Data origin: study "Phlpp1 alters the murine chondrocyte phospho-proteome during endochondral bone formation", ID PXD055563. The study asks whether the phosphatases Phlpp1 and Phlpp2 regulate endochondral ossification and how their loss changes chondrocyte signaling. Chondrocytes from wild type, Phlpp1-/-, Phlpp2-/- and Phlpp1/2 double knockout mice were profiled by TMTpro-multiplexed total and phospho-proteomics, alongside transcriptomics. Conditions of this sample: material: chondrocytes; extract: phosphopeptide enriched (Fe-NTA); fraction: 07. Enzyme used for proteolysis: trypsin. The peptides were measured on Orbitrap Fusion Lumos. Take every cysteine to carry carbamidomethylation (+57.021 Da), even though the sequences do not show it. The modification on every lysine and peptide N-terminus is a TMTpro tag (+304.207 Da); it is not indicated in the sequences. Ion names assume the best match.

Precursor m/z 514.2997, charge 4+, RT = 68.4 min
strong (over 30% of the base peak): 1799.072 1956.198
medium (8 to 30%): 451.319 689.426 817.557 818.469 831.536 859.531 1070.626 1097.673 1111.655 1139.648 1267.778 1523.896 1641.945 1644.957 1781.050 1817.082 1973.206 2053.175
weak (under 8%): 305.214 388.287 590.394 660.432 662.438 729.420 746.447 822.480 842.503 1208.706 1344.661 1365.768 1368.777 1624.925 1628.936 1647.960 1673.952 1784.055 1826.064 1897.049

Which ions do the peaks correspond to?
* 451.319 = y1+ +K
* 817.557 = y4+ +PIR
* 1365.768 = y9+
* 689.426 = b3+ +RLD
* 746.447 = b4+ +G
* 859.531 = b5+ +L
* 1070.626 = b7+ +PN
* 590.394 = y2-NH3+
* 1097.673 = y7-H3PO4+
* 1267.778 = y9-H3PO4+
* 729.420 = b4-NH3+
* 842.503 = b5-NH3+
* 1139.648 = b8-H3PO4+
* 831.536 = a5+
* 305.214 = cleaved tag

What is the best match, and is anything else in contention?
RLDGLPNS[Phospho]PIRK
Confidence: 0.99

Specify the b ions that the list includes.
b3, b4, b5 and b7.

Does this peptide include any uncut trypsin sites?
2; cleavage was missed after R1 and R11.

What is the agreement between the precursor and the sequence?
m/z calculated: 514.2996. Resulting error: +0.1 ppm.

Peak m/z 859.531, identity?
Assignment for m/z 859.531: b5+, i.e. the first 5 residues (RLDGL), charge 1+.